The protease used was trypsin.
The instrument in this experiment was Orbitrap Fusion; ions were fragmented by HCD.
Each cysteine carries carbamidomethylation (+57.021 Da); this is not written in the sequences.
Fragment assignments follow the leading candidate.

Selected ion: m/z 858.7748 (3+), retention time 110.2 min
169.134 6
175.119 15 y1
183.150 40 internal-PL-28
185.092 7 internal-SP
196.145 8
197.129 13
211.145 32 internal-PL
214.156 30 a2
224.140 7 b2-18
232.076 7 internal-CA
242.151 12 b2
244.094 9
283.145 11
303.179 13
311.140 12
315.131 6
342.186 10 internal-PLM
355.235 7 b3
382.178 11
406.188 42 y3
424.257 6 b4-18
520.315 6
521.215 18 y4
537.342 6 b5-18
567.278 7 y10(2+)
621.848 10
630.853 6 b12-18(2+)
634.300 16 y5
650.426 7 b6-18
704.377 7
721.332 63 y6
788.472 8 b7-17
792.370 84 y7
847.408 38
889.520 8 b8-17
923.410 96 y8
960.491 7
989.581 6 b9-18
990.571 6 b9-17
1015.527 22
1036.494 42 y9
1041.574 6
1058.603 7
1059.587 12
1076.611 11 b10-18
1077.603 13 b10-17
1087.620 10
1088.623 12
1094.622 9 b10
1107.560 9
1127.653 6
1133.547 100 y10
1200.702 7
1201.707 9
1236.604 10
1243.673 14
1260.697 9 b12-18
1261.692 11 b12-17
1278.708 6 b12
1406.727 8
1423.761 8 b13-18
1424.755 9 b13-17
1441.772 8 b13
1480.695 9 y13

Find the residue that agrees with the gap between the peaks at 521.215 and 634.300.
The step is 113.085; leucine or isoleucine (L/I) has residue mass 113.084 and matches it.

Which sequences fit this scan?
QILSLLHTTSPSYPLMASLDCAR
Assignment confidence: 0.99
Could also be: nothing close
Likely interfering peptide: YFAVEFLPGQFDQR (2+), giving 303.179 = y2; 311.140 = b2; 382.178 = b3; 847.408 = y7; 960.491 = y8; 1107.560 = y9; 1236.604 = y10